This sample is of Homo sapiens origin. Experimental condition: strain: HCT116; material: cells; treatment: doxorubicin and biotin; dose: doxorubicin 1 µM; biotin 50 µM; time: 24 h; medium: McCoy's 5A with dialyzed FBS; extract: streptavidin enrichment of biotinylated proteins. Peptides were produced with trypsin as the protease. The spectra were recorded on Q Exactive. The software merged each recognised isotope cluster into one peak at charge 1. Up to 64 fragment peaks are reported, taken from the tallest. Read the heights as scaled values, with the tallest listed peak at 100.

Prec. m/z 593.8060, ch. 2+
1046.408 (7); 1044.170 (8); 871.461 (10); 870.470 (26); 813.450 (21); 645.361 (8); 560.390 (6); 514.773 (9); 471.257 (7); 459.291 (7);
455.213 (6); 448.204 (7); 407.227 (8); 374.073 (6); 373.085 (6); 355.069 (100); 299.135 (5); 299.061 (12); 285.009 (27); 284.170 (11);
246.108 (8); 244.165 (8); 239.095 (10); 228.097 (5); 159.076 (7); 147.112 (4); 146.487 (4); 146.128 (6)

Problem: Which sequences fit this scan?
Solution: SASAGPAGESKPK, firm

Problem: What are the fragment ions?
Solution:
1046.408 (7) ?; 1044.170 (8) ?; 871.461 (10) ?; 870.470 (26) y9; 813.450 (21) y8; 645.361 (8) y6; 560.390 (6) ?; 514.773 (9) y11++; 471.257 (7) y10++; 459.291 (7) y4;
455.213 (6) ?; 448.204 (7) ?; 407.227 (8) y8++; 374.073 (6) ?; 373.085 (6) ?; 355.069 (100) ?; 299.135 (5) b4-H2O; 299.061 (12) ?; 285.009 (27) ?; 284.170 (11) ?;
246.108 (8) b3; 244.165 (8) y2; 239.095 (10) ?; 228.097 (5) b3-H2O; 159.076 (7) b2; 147.112 (4) y1; 146.487 (4) ?; 146.128 (6) ?

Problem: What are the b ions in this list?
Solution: b2 and b3.

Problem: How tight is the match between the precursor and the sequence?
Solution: Theoretical m/z = 593.8068, thus error = -1.3 ppm.